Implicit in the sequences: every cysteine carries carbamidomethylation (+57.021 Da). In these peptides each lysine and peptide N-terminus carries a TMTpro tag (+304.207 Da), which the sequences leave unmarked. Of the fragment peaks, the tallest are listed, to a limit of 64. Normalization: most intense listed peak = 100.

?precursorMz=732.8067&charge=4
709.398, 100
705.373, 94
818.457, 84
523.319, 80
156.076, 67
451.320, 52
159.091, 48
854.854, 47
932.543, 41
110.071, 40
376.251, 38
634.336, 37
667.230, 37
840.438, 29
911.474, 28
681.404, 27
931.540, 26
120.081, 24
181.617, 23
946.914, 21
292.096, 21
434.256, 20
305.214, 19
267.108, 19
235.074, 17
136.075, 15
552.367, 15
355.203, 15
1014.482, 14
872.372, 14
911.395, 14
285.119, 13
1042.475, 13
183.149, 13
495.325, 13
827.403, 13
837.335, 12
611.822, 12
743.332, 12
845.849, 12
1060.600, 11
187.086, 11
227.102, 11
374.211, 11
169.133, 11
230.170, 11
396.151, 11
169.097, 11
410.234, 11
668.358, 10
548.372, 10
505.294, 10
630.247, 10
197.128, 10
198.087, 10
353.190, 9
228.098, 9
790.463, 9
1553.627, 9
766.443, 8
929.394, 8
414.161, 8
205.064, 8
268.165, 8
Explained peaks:
709.398 → b3+
705.373 → b10++
523.319 → b2+
156.076 → y1+
159.091 → imm(W)
110.071 → imm(H)
376.251 → b1+
840.438 → b4+
911.474 → b5+
681.404 → a3+
120.081 → imm(F)
305.214 → whole tag
267.108 → y2-H2O+
285.119 → y2+
495.325 → a2+
827.403 → b12++
396.151 → y3-H2O+
414.161 → y3+
Possible identities:
#1 AFWMAIGGDRDEIEGLS(+79.97)S(+79.97)DEEH - good
Mods: phosphorylation on S17 and phosphorylation on S18
Chemical formula: C113[13C]7H181N29[15N]2O48P2S
Calculated mass: 2927.2047 Da
Precursor error: -2.4 ppm
Intensity explained: 45%
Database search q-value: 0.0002
Protein: Alpha- and gamma-adaptin-binding protein p34 (AAGAB, Q6PD74)
Position in protein: 294-315
Taxon: Homo sapiens
Neutral mass: 2927.198 Da

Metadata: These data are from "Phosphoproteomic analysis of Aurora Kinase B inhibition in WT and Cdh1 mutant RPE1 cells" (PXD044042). Sampled organism(s): Homo sapiens. The sample: strain: RPE1; material: cells; tmt mix: wild type and Cdh1 mutant, barasertib and untreated. Peptides were generated by digestion with trypsin. Peptides were fragmented with HCD and the spectra were recorded on Orbitrap Eclipse.